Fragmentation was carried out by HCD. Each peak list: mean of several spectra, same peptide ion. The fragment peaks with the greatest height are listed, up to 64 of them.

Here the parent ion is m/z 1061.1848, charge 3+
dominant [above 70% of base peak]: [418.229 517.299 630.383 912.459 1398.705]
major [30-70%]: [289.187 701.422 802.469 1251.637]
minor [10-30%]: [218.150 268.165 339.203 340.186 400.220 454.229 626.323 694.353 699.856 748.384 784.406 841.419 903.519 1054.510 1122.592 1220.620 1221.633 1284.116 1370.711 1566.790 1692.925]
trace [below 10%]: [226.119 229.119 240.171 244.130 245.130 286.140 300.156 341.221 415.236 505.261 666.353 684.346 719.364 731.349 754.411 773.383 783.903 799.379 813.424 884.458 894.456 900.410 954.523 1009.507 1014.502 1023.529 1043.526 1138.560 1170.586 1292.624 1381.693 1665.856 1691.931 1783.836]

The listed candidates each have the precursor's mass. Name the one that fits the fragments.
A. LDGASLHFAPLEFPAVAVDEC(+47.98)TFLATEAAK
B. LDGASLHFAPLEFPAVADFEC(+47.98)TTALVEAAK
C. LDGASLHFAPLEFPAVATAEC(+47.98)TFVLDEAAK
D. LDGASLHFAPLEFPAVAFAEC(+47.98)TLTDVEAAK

Answer: B, LDGASLHFAPLEFPAVADFEC(+47.98)TTALVEAAK. A count of matched b and y ions gives 20 for A, 26 for B, 20 for C and 21 for D.

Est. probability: 99%
Explained peaks: 218.150 y2 +AK, 289.187 y3 +A, 418.229 y4 +E, 517.299 y5 +V, 630.383 y6 +L, 701.422 y7 +A, 802.469 y8 +T, 903.519 y9 +T, 1054.510 y10 +C(+47.98), 1783.836 y17, 229.119 b2 +LD, 286.140 b3 +G, 694.353 b7, 841.419 b8 +F, 912.459 b9 +A, 1009.507 b10 +P, 505.261 b10^2, 1122.592 b11 +L, 1251.637 b12 +E, 626.323 b12^2, 1398.705 b13 +F, 699.856 b13^2, 748.384 b14^2 +P, 1566.790 b15 +A, 783.903 b15^2, 1665.856 b16 +V, 400.220 y4-18, 799.379 y15-18^2, 894.456 b9-18, 666.353 a7, 813.424 a8, 884.458 a9, 1370.711 a13, 245.130 internal FP, 268.165 internal PAV, 300.156 internal VEA, 339.203 internal PAVA, 340.186 internal PLE, 415.236 internal FPAV, 454.229 internal PAVAD, 784.406 b15^2+i